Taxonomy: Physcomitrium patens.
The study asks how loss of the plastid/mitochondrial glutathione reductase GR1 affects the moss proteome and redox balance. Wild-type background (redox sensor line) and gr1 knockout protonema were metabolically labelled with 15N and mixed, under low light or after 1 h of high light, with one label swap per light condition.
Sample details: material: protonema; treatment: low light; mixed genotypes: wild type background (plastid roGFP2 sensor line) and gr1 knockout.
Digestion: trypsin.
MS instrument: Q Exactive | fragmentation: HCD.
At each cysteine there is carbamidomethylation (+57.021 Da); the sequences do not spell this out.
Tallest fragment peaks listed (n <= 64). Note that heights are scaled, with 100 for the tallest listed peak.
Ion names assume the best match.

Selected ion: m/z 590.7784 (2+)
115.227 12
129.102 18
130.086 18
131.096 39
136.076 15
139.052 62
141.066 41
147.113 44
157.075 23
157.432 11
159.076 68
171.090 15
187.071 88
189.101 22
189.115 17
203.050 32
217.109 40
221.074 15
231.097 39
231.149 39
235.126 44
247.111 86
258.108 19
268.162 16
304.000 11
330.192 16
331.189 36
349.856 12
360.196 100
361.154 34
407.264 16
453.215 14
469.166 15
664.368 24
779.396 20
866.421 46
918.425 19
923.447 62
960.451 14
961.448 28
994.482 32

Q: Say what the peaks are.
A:
y1-H2O	129.102
y1-NH3	130.086
y1	147.113
a2	159.076
b2	187.071
b3	258.108
y3	407.264
y5	664.368
y6	779.396
y7	866.421
y8	923.447
y9	994.482

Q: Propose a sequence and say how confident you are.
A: ADAGSDEQFIK 99%

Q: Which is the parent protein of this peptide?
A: NAD-dependent epimerase/dehydratase domain-containing protein (LOC112290929, A0A7I4AQC6), residues 136 to 146.